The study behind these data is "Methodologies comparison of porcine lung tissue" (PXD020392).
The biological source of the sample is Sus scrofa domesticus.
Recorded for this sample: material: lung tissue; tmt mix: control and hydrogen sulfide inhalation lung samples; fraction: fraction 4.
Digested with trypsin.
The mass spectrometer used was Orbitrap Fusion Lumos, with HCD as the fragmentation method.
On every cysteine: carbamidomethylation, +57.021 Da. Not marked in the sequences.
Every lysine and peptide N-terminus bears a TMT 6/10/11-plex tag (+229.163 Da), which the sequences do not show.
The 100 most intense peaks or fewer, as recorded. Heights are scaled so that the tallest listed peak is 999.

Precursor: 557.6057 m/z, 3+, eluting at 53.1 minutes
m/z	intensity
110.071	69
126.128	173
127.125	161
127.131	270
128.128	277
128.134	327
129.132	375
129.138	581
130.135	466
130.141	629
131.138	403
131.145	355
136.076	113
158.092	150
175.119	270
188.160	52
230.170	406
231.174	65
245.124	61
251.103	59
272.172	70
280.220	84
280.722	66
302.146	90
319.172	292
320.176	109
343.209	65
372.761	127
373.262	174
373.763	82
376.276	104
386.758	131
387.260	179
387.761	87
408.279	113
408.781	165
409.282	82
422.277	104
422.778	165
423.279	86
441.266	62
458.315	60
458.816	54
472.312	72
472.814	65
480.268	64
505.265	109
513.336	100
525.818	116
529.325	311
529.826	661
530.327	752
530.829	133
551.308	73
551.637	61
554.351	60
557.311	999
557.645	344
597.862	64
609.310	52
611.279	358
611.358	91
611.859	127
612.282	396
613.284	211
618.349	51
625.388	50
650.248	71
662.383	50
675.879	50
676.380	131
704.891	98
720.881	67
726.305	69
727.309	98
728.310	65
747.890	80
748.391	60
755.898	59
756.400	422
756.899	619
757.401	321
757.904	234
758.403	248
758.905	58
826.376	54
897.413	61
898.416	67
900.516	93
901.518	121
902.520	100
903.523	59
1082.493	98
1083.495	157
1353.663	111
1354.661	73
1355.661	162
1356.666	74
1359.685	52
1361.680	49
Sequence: AM(ox)GLAEEDEHAPR
Probability correct: 90%
Calculated monoisotopic mass: 1669.7933 Da
Matched intensity: 35%
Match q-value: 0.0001
Order not fixed by the main ion series: A1-M2, A5-D8
Fragment assignments: 110.071: imm. H, 126.128: reporter ion, 127.125: reporter ion, 127.131: reporter ion, 128.128: reporter ion, 128.134: reporter ion, 129.132: reporter ion, 129.138: reporter ion, 130.135: reporter ion, 130.141: reporter ion, 131.138: reporter ion, 131.145: reporter ion, 158.092: y1-17, 175.119: y1, 230.170: whole tag, 231.174: whole tag 13C, 272.172: y2, 343.209: y3, 441.266: b3-64, 480.268: y4, 505.265: b3, 554.351: b4-64, 609.310: y5, 612.282: y11(2+), 618.349: b4, 625.388: b5-64